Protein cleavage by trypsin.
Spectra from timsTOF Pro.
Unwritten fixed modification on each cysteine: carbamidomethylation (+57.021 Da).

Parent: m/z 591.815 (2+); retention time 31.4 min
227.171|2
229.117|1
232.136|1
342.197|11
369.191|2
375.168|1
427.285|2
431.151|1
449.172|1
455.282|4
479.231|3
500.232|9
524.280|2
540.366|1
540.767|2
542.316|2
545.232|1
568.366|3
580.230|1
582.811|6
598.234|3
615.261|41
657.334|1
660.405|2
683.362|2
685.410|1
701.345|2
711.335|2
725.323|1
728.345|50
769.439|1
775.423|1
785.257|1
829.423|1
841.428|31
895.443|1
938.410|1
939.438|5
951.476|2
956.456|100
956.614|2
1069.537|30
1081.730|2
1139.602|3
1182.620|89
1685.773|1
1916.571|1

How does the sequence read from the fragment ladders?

Given a precursor m/z of 591.815 and a charge of 2+, the neutral mass equals 1181.615 Da.

Beginning at water plus a proton (19.018), read the y ions from the C-terminus:
y2 232.136: +213.118 = a gap consistent with G + R, or N + V
y3 369.191: +137.055 = H
y4 500.232: +131.041 = M
y5 615.261: +115.029 = D
y6 728.345: +113.084 = L/I
y7 841.428: +113.083 = L/I
y8 956.456: +115.028 = D
y9 1069.537: +113.081 = L/I
Whole peptide (MH+) minus the last y ion: 113.09 = L/I

b series, read from the N-terminus, starting from a proton (1.007):
b2 227.171: +226.164 = maybe L/I + L/I
b3 342.197: +115.026 = D
b4 455.282: +113.085 = L/I
b5 568.366: +113.084 = L/I

That gives LLDLLDMH[213.118]; these steps do not settle the rest. Mass does not tell L from I, so L stands for either.

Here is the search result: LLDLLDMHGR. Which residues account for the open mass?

GR weighs 213.123, for the gap of 213.118.
Total: 1181.623 Da calculated, 1181.615 Da from the precursor.

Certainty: high
Peaks accounted for: y(2) = 232.136, y(3) = 369.191, y(4) = 500.232, y(5) = 615.261, y(6) = 728.345, y(7) = 841.428, y(8) = 956.456, y(9) = 1069.537, b(2) = 227.171, b(3) = 342.197, b(4) = 455.282, b(5) = 568.366, y(5)-NH3 = 598.234, a(4) = 427.285, precursor-H2O++ = 582.811, precursor = 1182.620, int LD = 229.117